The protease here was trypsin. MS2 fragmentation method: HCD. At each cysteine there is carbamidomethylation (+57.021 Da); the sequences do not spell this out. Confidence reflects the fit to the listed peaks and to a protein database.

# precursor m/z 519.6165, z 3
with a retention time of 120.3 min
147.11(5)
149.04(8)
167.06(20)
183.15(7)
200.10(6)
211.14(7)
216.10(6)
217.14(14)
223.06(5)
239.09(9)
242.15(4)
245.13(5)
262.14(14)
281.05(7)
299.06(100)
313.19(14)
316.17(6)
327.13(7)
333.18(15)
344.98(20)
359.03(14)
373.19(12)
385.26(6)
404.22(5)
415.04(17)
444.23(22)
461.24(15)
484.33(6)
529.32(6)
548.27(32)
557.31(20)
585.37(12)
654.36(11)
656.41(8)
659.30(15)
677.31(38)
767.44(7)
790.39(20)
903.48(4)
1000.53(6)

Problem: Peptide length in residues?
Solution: Its length is 15 residues.

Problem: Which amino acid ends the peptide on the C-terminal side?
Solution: K, lysine.

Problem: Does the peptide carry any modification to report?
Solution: No, nothing to report.

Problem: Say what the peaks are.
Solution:
147.11 y1
262.14 y2
333.18 y3
404.22 y4
461.24 y5
548.27 y6
677.31 y7
790.39 y8
903.48 y9
1000.53 y10
245.13 b2
373.19 b3
444.23 b4
557.31 b5
654.36 b6
767.44 b7
659.30 y7-H2O
217.14 a2
529.32 a5
183.15 LP-CO internal
200.10 QA internal
211.14 LP internal
216.10 SGA internal
242.15 LQ internal
313.19 LQA internal

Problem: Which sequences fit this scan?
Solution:
* MLQALPLIESGAADK, almost certain, 99%